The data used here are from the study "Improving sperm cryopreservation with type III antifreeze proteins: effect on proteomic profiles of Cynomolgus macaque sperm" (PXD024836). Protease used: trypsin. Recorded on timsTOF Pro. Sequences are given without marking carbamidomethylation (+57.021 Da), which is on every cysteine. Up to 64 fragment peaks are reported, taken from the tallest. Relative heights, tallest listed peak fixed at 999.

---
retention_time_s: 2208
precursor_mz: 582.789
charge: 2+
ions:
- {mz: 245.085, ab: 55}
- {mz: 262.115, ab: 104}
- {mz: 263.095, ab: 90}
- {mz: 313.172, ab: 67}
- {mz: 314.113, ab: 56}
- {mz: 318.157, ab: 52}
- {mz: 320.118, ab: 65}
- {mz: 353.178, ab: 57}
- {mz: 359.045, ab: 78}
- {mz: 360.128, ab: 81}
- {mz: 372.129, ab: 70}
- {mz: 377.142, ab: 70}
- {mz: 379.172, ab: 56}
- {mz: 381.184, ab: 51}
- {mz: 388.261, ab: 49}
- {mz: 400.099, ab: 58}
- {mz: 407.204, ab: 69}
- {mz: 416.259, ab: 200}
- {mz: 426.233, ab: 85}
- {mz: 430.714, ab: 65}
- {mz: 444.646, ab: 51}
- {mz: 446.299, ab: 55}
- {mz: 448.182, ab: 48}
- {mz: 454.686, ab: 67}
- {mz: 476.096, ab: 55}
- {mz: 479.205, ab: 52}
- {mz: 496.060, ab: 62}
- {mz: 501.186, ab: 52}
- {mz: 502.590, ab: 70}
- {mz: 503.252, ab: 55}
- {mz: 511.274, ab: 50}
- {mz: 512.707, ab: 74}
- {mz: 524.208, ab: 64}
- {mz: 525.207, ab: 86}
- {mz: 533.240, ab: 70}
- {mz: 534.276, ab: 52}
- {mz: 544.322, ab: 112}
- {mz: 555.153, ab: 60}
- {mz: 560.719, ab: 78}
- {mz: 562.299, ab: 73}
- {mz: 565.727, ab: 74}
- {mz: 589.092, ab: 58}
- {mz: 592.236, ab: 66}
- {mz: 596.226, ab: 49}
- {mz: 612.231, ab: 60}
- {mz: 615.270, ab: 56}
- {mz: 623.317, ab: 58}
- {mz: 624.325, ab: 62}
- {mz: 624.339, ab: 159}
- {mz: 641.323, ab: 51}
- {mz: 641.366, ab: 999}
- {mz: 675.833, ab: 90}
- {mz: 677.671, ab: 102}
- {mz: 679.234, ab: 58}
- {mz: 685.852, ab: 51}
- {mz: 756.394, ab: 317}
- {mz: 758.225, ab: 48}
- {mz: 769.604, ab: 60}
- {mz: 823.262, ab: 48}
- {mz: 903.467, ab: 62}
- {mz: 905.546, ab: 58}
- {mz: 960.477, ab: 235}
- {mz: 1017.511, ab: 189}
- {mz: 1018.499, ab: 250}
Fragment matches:
y4	416.259
y5 +Q	544.322
y6 +P	641.366
y7 +D	756.394
y8 +F	903.467
y9 +G	960.477
y10 +G	1017.511
b3 +FGG	262.115
b5 +FD	524.208
y6-NH3	624.339
internal GGFD	377.142
Candidate sequences:
- FGGFDPQGALR	0.99
Formula: C53H77N15O15
Monoisotopic mass: 1163.5724 Da
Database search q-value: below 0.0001